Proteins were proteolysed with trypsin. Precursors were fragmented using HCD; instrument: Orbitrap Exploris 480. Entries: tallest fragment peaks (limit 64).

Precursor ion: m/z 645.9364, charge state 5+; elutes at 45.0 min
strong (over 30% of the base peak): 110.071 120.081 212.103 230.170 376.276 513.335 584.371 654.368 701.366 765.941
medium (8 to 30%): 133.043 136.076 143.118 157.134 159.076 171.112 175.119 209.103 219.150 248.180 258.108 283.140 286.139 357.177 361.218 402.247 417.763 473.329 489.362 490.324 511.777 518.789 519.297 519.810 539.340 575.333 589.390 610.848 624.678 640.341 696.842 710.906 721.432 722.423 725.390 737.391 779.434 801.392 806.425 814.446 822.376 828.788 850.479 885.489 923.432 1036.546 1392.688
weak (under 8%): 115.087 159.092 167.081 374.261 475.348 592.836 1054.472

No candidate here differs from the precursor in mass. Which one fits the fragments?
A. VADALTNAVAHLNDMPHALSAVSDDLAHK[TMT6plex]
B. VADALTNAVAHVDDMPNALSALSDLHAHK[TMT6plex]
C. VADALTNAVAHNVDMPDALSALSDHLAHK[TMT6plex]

The answer is VADALTNAVAHVDDMPNALSALSDLHAHK[TMT6plex], option B. Ion types: b and y; matched: 7 for A, 16 for B and 12 for C.

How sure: 0.99
Peak assignments: {"Imm-H": 110.07, "a(2)+": 143.12, "internal-SA": 159.08, "b(2)+": 171.11, "internal-AH": 209.10, "internal-PN": 212.10, "intact tag": 230.17, "internal-ADA": 258.11, "internal-PNA": 283.14, "b(3)+": 286.14, "b(4)+": 357.18, "y(4)++": 361.22, "y(1)+": 376.28, "y(5)++": 417.76, "y(2)+": 513.34, "y(7)++": 518.79, "y(8)++": 575.33, "y(3)+": 584.37, "y(9)++": 610.85, "y(10)++": 654.37, "b(14)++": 696.84, "y(11)++": 710.91, "y(4)+": 721.43, "b(14)+": 1392.69}